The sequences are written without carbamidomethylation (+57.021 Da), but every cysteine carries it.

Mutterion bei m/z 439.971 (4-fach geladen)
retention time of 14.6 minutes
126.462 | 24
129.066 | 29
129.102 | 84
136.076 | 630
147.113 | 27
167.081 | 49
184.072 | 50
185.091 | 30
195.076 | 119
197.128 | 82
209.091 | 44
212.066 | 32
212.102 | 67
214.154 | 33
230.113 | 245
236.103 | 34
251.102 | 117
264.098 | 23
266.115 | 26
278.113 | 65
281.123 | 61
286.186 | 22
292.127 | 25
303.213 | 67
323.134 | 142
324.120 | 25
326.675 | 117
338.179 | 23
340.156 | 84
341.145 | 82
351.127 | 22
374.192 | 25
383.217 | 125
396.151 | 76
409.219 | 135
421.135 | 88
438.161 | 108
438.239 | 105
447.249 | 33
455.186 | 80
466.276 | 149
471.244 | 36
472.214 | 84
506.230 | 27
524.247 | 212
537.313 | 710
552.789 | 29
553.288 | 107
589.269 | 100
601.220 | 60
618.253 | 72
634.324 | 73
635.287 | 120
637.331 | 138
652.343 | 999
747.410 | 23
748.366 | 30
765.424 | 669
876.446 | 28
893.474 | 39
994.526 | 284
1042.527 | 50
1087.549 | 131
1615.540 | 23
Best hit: NNKDYQTQIDAYRK
Confidence: 99%
Lower-ranked matches: n/a
PTMs: none
Formula: C75H117N23O26
Monoisotopic mass: 1755.8540 Da
Bond coverage: 10 of 13
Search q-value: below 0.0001
Protein match: Eukaryotic translation initiation factor 3 subunit C (NIP1, A0A8S8ZJD4)
Protein positions: 192-205
Protein's organism: Sordaria macrospora
Order taken from the database: N1-D4
Peaks accounted for:
y1-H2O 129.102
imm. Y 136.076
y1 147.113
b2-NH3 212.066
QT-H2O internal 212.102
QT internal 230.113
y2-NH3 286.186
YQ internal 292.127
y2 303.213
y5++ 326.675
b3-NH3 340.156
y6++ 383.217
y7-H2O++ 438.239
y7++ 447.249
b4-NH3 455.186
y3 466.276
b4 472.214
y4 537.313
y9-H2O++ 552.789
y9-NH3++ 553.288
b5-NH3 618.253
y5-H2O 634.324
b5 635.287
y5 652.343
y6-H2O 747.410
y6 765.424
y7-NH3 876.446
y7 893.474
y8 994.526

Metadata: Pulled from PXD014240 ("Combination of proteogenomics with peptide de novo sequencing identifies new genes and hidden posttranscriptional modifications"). The sample was prepared from Sordaria macrospora. The sample: strain: R19027 (wild type); genotype: wild type; genome: PRJNA391581; material: mycelium; time: 7 days; medium: BMM liquid medium; method: trypsin digestion, pH 8. Digestion protease: trypsin.